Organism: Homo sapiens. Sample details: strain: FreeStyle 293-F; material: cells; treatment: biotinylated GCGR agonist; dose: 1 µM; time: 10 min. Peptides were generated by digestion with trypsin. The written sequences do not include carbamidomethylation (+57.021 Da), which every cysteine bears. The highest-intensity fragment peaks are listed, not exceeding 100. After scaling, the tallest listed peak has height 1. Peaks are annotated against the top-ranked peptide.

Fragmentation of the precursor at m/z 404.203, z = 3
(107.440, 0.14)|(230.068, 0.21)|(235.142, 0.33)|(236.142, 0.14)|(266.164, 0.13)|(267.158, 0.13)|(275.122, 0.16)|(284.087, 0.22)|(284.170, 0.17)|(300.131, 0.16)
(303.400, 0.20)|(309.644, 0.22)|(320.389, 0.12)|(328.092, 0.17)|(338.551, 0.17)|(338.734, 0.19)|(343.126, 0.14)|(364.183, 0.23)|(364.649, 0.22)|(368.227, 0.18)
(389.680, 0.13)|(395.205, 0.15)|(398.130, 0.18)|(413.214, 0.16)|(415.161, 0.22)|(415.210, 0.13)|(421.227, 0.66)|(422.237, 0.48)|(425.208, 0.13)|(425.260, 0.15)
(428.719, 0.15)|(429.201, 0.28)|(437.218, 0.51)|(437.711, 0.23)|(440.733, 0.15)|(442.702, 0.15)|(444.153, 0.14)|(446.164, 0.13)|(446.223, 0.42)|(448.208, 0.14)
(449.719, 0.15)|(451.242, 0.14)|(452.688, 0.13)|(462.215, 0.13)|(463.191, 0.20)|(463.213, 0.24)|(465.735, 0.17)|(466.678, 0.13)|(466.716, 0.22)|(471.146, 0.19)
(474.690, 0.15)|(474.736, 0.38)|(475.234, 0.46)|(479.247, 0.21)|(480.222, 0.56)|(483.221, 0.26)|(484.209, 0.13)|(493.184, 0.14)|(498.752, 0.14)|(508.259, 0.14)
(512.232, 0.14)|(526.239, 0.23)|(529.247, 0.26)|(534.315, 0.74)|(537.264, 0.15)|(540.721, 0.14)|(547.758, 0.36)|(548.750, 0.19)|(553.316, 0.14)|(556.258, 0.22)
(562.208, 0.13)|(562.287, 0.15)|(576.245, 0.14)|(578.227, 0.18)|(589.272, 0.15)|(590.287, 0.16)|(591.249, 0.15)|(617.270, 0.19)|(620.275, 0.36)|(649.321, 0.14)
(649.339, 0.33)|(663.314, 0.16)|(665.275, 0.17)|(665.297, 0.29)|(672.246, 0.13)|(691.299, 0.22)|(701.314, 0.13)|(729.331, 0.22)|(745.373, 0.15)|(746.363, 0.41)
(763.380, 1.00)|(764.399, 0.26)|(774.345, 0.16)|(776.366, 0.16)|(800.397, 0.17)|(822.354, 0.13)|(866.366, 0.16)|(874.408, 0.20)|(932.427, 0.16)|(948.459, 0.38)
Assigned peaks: 235.142 = a2; 284.170 = y2; 300.131 = internal-GQN; 421.227 = y3; 437.218 = y7-H2O 2+; 437.711 = y7-NH3 2+; 446.223 = y7 2+; 463.191 = internal-YGQN; 474.736 = y8 2+; 475.234 = y8 2+ iso1; 534.315 = y4; 649.339 = y5; 745.373 = y6-H2O; 763.380 = y6; 874.408 = y7-NH3; 948.459 = y8
Proposed peptide: VYGQNDIHHK [secure]
Modified residues: none
Chemical formula: C53H79N17O16
Monoisotopic mass: 1209.5891 Da
Matched intensity: 29%
Neutral mass: 1209.587 Da
Peptide ends: one end was not made by the enzyme